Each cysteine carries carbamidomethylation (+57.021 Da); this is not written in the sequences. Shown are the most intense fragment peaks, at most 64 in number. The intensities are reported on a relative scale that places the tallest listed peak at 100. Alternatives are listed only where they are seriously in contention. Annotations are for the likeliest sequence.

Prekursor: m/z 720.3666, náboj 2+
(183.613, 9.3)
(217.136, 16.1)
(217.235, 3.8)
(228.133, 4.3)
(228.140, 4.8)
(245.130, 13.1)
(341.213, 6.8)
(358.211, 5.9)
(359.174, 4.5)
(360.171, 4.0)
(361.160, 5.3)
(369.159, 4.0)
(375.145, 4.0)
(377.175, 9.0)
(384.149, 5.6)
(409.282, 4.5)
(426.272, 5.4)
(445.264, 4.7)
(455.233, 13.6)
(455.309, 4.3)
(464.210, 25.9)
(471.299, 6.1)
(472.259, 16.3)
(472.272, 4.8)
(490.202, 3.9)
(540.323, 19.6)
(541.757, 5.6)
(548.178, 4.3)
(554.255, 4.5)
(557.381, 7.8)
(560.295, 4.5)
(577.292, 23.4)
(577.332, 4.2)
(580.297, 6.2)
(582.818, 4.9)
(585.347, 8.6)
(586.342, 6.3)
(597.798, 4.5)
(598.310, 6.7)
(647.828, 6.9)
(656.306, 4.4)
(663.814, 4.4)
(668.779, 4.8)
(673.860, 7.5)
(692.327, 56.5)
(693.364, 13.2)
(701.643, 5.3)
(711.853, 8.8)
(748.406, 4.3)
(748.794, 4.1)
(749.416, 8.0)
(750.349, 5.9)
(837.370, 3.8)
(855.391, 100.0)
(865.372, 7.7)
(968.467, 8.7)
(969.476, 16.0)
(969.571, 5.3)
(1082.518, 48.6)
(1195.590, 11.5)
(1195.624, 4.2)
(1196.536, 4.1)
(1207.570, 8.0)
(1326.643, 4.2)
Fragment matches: y3 +SDR 377.175; y4 +S 464.210; y5 +L 577.292; y6 +D 692.327; y7 +Y 855.391; y8 +L 968.467; y9 +N 1082.518; y9++ 541.757; y10 +L 1195.590; y10++ 598.310; y11 +M 1326.643; y11++ 663.814; b2 +LM 245.130; b3 +L 358.211; b4 +N 472.259; b5 +L 585.347; b6 +Y 748.406; y3-H2O 359.174; y7-H2O 837.370; b4-NH3 455.233; a2 217.136; precursor-NH3++ 711.853; int(LN) 228.133
Call: LMLNLYDLSSDR, 99%
Theoretical neutral mass: 1438.7126 Da
Mass error: +4.2 ppm
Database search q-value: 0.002
From protein: BPI fold containing family B member 1 (BPIFB1, A0A4X1T1S8)
Position in protein: 390-401
Residues the ladder does not order: S10-R12

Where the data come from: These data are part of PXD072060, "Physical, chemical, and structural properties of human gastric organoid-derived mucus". The study covers Homo sapiens and Sus scrofa domesticus. The digesting enzyme was trypsin. Spectra were acquired on Bruker Daltonics timsTOF series.